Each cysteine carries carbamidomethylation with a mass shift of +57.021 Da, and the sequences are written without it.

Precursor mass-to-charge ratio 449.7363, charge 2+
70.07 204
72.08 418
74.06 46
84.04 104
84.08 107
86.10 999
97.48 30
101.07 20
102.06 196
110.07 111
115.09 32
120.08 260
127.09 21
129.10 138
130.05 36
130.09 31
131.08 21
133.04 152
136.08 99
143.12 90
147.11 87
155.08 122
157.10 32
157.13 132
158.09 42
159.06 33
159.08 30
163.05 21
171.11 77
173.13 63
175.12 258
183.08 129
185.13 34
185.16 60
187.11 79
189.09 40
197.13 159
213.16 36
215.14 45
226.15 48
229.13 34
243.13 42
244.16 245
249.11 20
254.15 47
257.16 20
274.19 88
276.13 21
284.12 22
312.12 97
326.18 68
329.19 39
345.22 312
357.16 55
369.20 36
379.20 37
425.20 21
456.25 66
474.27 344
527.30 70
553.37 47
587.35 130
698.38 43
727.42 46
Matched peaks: {"y1": 175.12, "y2": 274.19, "y3": 345.22, "y4": 474.27, "y5": 587.35, "b2": 183.08, "b3": 312.12, "b4": 425.20, "y1-NH3": 158.09, "y2-NH3": 257.16, "y4-H2O": 456.25, "y6-H2O": 698.38, "a1": 84.04, "a2": 155.08, "a3": 284.12, "int. AV-CO": 143.12, "int. AV": 171.11, "int. EL-CO": 215.14, "int. EL": 243.13, "imm(V)": 72.08, "imm(L/I)": 86.10, "imm(Q)": 101.07, "imm(E)": 102.06}
Top candidate: [Gln->pyro-Glu]-QAELEAVR (firm)
Mods: cyclisation to pyroglutamate on the N-terminus | Chemical formula: C38H63N11O14 | Intensity explained: 56% | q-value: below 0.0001 | Protein match: DnaJ homolog subfamily C member 2 (Dnajc2, P54103) | Position in protein: 314-321 | Species: Mus musculus | Neutral mass: 897.458 Da | Order taken from the database: Q1-A2

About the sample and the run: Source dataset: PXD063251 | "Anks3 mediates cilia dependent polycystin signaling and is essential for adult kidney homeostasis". This sample is of Mus musculus origin. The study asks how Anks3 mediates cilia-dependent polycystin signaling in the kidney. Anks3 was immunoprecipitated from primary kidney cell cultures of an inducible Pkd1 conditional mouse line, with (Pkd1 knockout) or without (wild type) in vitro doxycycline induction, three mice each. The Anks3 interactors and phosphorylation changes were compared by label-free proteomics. Sample details: strain: Pkd1 flox/flox; Pax8rtTA; TetOCre; material: primary kidney cell culture; extract: anti-Anks3 immunoprecipitate, 75 kDa gel band. Proteolysis: trypsin. What were the spectra measured on? Q Exactive Plus.